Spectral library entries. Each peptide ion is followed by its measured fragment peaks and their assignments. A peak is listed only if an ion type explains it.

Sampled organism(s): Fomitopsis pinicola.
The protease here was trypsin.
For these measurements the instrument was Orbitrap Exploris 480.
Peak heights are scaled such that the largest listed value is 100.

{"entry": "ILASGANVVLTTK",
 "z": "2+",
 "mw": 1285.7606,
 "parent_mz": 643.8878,
 "peaks": [
  {"mz": 129.1022, "rel_int": 22.4, "label": "y1-18"},
  {"mz": 130.0863, "rel_int": 8.6, "label": "y1-17"},
  {"mz": 147.1133, "rel_int": 14.4, "label": "y1"},
  {"mz": 159.0764, "rel_int": 9.1, "label": "internal-AS"},
  {"mz": 185.1279, "rel_int": 8.8, "label": "internal-LA"},
  {"mz": 199.1807, "rel_int": 100.0, "label": "a2"},
  {"mz": 227.1754, "rel_int": 55.9, "label": "b2"},
  {"mz": 248.1591, "rel_int": 8.6, "label": "y2"},
  {"mz": 349.2091, "rel_int": 10.0, "label": "y3"},
  {"mz": 462.2928, "rel_int": 14.3, "label": "y4"},
  {"mz": 561.3603, "rel_int": 10.7, "label": "y5"},
  {"mz": 660.4374, "rel_int": 7.3, "label": "y6"},
  {"mz": 774.4681, "rel_int": 8.3, "label": "y7"},
  {"mz": 902.5348, "rel_int": 23.1, "label": "y9"},
  {"mz": 989.5596, "rel_int": 23.4, "label": "y10"},
  {"mz": 1060.6008, "rel_int": 51.0, "label": "y11"}
]}
Est. probability: 0.99